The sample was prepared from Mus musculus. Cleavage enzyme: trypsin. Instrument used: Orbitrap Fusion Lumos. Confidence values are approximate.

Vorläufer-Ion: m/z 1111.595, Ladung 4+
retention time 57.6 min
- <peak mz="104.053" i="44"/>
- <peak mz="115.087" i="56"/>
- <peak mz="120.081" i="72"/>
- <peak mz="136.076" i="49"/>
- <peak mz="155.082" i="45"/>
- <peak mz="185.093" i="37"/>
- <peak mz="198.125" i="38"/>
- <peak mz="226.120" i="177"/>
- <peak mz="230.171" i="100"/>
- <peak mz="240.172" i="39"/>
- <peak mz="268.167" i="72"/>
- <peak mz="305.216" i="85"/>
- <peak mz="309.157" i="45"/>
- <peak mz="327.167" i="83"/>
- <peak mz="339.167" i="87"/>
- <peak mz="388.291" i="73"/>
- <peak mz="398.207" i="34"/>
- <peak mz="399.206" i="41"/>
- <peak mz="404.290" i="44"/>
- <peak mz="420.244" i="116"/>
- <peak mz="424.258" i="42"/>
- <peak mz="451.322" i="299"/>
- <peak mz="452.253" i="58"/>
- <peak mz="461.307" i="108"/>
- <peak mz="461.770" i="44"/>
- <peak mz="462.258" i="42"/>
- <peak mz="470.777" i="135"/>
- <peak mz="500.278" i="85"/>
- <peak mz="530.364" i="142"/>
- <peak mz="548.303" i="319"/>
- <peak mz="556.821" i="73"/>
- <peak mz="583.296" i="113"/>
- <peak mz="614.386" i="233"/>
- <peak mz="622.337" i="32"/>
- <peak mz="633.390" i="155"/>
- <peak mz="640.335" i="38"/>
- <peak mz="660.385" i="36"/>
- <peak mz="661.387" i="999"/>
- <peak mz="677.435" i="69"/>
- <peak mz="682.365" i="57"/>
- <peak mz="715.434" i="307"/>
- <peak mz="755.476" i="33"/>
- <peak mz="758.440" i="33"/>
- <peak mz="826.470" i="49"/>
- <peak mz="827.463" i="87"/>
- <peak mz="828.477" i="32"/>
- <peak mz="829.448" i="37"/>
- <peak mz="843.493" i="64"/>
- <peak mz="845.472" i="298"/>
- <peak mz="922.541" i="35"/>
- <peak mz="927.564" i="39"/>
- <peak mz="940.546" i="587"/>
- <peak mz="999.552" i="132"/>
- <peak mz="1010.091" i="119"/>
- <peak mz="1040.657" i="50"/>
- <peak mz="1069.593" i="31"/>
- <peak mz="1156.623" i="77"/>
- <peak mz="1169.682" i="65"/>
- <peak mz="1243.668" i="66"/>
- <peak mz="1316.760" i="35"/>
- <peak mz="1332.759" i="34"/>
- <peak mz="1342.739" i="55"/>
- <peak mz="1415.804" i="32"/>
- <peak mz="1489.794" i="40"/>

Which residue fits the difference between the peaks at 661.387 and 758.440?
Gap 97.053: proline (P), residue mass 97.053.

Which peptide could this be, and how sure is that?
[TMTpro]-DQIPSPGLMVFPK[TMTpro]PQTALEYTFSMSEPQTYK[TMTpro]
Confidence: 99%

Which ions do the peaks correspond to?
ion	m/z
imm. M	104.053
imm. F	120.081
imm. Y	136.076
int(PG)	155.082
int(PS)	185.093
int(PQ-28)	198.125
int(PQ)	226.120
int(PGL)	268.167
whole tag	305.216
int(PQT-18)	309.157
int(PQT)	327.167
int(PSPG)	339.167
int(PQTA)	398.207
int(PGLM)	399.206
b1	420.244
y1	451.322
int(PSPGL)	452.253
y5-18^2	461.770
y5^2	470.777
int(PK[TMTpro])	530.364
b2	548.303
int(PSPGLM)	583.296
y2	614.386
a3	633.390
int(PQTALE)	640.335
b3	661.387
int(FPK[TMTpro])	677.435
y3	715.434
int(PK[TMTpro]PQ)	755.476
b4	758.440
y4-17	826.470
b5-18	827.463
y4	843.493
b5	845.472
y5-18	922.541
int(PK[TMTpro]PQTA)	927.564
y5	940.546
b7	999.552
b13^2	1010.091
y6	1069.593
y7	1156.623
b9	1243.668
b10	1342.739

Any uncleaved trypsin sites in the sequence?
None present.

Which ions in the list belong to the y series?
y1, y2, y3, y4, y5, y6 and y7.